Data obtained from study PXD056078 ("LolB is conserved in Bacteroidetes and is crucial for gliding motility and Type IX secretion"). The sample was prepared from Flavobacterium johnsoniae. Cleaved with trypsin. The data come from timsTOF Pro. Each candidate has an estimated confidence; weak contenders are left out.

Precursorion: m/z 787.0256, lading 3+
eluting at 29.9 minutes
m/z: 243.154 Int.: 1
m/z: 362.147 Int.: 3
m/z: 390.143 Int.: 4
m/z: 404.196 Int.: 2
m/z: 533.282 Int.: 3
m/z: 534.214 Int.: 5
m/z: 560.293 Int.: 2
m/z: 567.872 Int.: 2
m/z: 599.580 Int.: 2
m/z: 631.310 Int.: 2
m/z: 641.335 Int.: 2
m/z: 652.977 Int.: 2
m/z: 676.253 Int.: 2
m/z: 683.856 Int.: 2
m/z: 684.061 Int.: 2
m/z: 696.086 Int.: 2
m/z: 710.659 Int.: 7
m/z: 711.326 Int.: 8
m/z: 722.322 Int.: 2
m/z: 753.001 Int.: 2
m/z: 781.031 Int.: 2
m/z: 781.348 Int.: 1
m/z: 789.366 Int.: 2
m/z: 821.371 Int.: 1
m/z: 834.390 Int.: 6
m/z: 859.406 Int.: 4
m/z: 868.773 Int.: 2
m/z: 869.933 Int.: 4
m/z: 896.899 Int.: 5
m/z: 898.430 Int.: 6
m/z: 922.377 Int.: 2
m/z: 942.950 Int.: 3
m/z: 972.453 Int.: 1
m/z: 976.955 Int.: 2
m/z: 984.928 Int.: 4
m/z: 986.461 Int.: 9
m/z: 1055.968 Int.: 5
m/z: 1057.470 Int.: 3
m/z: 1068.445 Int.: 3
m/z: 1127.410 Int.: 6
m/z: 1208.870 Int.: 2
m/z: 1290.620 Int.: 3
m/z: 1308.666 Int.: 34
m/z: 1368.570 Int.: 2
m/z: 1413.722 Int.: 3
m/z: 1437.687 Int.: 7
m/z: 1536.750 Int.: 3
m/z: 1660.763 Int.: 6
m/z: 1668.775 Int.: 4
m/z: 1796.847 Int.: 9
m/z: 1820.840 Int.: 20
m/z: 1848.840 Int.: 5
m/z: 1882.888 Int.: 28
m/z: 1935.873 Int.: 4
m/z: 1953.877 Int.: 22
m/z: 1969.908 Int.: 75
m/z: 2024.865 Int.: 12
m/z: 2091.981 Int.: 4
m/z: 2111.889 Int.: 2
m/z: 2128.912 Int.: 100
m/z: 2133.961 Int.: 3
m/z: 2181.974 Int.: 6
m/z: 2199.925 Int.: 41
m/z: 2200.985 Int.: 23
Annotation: y12 at 1290.620, y13 at 1437.687, y14 at 1536.750, y15^2 at 834.390, y17^2 at 898.430, y18 at 1882.888, y19 at 1969.908, y20^3 at 710.659, y21 at 2200.985, b4 at 390.143, b10 at 922.377, y19-NH3^2 at 976.955, a4 at 362.147, prec-NH3^3 at 781.348
ID: SAAC(+57.02)SSGAMVFGDVNDKESEVAK (90%)
Mods: carbamidomethylation on C4
Cleavage: one end was not made by the enzyme